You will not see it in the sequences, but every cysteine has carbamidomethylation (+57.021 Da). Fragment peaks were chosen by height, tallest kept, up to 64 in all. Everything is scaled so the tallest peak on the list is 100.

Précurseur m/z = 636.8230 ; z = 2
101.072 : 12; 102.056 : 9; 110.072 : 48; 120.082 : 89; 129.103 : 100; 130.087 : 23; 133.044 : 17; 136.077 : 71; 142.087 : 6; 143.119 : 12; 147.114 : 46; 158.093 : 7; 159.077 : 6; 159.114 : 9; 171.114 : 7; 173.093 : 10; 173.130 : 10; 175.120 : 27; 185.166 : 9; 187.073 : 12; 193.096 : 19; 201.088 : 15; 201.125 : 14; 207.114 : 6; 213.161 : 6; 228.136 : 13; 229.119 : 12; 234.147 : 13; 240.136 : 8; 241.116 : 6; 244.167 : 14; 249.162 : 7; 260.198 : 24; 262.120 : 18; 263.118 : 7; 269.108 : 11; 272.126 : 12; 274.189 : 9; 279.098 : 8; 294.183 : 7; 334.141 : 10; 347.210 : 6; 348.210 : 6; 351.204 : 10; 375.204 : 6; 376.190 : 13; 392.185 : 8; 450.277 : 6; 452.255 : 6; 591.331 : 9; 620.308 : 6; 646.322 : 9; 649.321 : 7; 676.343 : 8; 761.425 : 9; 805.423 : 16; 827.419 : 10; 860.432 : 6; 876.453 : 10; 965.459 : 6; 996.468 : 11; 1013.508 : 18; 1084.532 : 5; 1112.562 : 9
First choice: AEAAAVNPTDWK
Probability: 0.55
Competing matches: FKPYSPFEEK selected as M+1 [0.10]
Precursor neutral mass: 1271.631 Da
Assignments under the best match:
Imm-E 102.056
y1-H2O 129.103
y1-NH3 130.087
y1 147.114
a2 173.093
b2 201.088
b3 272.126
y5 646.322

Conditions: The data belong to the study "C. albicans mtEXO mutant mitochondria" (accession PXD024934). Sampled organism(s): Candida albicans. Experimental condition: material: isolated mitochondria; extract: FASP trypsin digest. Protein cleavage by trypsin. Tandem mass spectra were obtained on LTQ Orbitrap Elite by means of HCD fragmentation.